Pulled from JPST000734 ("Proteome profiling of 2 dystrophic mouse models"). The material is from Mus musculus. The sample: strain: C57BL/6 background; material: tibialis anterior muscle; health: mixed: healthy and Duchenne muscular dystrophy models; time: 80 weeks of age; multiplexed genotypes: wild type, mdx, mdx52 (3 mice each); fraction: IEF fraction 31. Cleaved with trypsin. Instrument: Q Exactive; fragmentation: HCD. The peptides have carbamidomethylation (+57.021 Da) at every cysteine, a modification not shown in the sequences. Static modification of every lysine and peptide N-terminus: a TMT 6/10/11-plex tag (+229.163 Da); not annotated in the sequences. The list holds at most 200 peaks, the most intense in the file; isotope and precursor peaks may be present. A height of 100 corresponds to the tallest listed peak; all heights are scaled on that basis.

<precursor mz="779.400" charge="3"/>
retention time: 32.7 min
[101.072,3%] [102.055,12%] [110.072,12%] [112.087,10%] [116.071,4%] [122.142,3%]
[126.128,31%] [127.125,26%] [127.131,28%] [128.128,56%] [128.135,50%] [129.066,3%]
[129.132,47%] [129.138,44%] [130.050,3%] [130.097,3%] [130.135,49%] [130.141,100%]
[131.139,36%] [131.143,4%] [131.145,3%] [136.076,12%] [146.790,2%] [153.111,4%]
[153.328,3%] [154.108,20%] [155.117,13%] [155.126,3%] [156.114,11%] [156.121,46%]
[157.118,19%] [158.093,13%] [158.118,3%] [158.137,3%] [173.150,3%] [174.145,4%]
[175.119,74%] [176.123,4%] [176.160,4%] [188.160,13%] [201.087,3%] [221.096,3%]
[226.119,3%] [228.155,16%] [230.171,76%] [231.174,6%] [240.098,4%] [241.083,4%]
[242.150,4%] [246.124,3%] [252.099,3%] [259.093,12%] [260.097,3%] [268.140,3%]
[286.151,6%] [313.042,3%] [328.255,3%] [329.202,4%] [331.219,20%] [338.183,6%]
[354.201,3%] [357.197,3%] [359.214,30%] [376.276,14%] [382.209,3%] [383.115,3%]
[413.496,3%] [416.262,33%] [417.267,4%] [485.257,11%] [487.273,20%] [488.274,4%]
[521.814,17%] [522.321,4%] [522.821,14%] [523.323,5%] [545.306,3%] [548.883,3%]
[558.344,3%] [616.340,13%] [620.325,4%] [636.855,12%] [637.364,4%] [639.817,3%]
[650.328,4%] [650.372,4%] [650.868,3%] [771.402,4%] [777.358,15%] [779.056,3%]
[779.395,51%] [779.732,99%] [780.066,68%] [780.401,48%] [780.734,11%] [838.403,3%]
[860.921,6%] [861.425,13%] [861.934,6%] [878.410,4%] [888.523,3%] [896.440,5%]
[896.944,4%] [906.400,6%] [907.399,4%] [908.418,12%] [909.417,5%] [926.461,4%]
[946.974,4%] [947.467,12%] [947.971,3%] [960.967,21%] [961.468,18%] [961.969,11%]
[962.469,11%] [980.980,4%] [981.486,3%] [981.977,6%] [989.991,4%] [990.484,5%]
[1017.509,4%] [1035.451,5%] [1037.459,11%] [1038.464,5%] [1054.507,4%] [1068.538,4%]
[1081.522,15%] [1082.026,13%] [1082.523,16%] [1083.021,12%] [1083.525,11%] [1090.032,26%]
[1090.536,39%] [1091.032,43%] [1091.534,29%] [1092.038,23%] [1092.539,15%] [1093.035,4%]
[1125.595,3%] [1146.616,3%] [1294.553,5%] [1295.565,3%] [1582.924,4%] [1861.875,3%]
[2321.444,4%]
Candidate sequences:
* EQYEEEQES[Dehydrated]KAELQR (prob. 90%)
Modified residues: dehydration on S9
Chemical formula: C94[13C]8H160N24[15N]2O36
Share of listed intensity explained: 66%
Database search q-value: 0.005
From protein: Myosin-2 (Myh2, G3UW82)
Protein positions: 1352-1366
Measured neutral mass: 2335.178 Da
Fragment annotation: immonium Q at 101.072, immonium E at 102.055, immonium R-NH3 at 112.087, reporter at 126.128, reporter at 127.125, reporter at 127.131, reporter at 128.128, reporter at 128.135, reporter at 129.132, reporter at 129.138, reporter at 130.135, reporter at 130.141, reporter at 131.139, reporter at 131.143, reporter at 131.145, immonium Y at 136.076, y1-NH3+ at 158.093, y1+ at 175.119, y1+ M+1 at 176.123, tag ion at 230.171, tag ion M+1 at 231.174, y2-NH3+ at 286.151, a1+ at 331.219, b1+ at 359.214, y3+ at 416.262, y3+ M+1 at 417.267, b2+ at 487.273, b2+ M+1 at 488.274, y7++ at 521.814, y4+ at 545.306, internal-KAE at 558.344, y5+ at 616.340, b3+ at 650.328, y9++ at 650.372, y9++ M+1 at 650.868, p+++ at 779.395, p+++ M+1 at 779.732, p+++ M+2 at 780.066, p+++ M+3 at 780.401, b10++ at 860.921, b11++ at 896.440, b11++ M+1 at 896.944, b5+ at 908.418, b5+ M+1 at 909.417, b12++ at 960.967, b12++ M+1 at 961.468, b12++ M+2 at 961.969, b12++ M+3 at 962.469, y14-NH3++ at 980.980, y14-NH3++ M+1 at 981.486, b13++ at 1017.509, b6+ at 1037.459, b6+ M+1 at 1038.464, b14++ at 1081.522, b14++ M+1 at 1082.026, b14++ M+2 at 1082.523, b14++ M+3 at 1083.021, b8+ at 1294.553, b8+ M+1 at 1295.565